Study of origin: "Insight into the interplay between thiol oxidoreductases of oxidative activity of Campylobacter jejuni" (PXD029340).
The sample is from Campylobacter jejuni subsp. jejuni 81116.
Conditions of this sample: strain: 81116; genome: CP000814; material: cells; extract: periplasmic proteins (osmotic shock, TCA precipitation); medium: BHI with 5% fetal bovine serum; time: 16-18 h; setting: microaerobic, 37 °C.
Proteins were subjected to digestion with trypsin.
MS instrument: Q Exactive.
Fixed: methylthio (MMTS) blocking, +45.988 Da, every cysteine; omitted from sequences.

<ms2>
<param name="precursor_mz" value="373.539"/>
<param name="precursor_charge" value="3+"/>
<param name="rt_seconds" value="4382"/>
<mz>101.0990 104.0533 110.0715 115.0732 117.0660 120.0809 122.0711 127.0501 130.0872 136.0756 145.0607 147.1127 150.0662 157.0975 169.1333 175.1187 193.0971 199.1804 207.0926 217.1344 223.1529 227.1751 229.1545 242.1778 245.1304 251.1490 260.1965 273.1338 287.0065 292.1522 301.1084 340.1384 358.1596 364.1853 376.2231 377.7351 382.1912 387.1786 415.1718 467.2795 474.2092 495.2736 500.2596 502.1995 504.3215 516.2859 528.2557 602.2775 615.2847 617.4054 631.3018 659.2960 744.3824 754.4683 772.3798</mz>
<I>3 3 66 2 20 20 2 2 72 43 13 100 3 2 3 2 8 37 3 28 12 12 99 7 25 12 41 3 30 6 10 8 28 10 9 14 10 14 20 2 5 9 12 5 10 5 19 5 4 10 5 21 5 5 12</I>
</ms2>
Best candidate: SGGYHIMLLK
Posterior probability: 99%
PTMs: none
Calculated mass: 1117.5954 Da
Share of listed intensity explained: 59%
Bonds covered: 7 of 9
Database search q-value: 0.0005
Order not shown by the fragments: G3-Y4, M7-L8
Fragment assignments: 147.1127: y1; 260.1965: y2; 504.3215: y4; 617.4054: y5; 754.4683: y6; 377.7351: y6 2+; 516.2859: y9 2+; 145.0607: b2; 502.1995: b5; 615.2847: b6; 130.0872: y1-NH3; 127.0501: b2-H2O; 117.0660: a2; 474.2092: a5; 199.1804: LL-CO internal; 223.1529: HI-CO internal; 227.1751: LL internal; 245.1304: IM internal; 251.1490: HI internal; 382.1912: HIM internal; 415.1718: GGYH internal; 495.2736: HIML internal; 104.0533: imm M; 110.0715: imm H; 136.0756: imm Y